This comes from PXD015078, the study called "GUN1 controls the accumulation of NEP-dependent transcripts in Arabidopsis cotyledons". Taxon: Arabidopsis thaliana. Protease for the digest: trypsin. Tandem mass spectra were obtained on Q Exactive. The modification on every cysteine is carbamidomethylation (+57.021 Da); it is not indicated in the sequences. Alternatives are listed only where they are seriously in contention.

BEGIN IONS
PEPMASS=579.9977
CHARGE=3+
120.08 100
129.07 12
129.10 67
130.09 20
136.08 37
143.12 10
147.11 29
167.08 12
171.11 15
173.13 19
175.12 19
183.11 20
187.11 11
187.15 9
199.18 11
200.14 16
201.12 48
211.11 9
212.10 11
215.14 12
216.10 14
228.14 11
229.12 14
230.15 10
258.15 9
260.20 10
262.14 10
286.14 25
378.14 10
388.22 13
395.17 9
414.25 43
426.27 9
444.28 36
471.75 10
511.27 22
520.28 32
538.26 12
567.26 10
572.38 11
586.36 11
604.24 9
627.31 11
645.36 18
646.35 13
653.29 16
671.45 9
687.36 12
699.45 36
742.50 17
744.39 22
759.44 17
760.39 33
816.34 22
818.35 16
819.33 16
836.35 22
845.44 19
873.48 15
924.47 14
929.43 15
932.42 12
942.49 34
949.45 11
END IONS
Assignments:
  175.12 y1
  258.15 int(GVT)
  414.25 y4
  471.75 y9^2+
  511.27 y10-18^2+
  520.28 y10^2+
  586.36 b6
  687.36 y6
  699.45 b7
  744.39 y7
  845.44 y8
  924.47 y9-18
  942.49 y9
First choice: KIGVTSLPPTGCLPAAR (0.99)
Modifications: only the fixed ones
Chemical formula: C76H132N22O22S
Precursor error: +6.1 ppm
Explained intensity: 23%
Observed mass: 1736.971 Da
Stretches of unproven order: K1-S6, C12-L13, P14-A16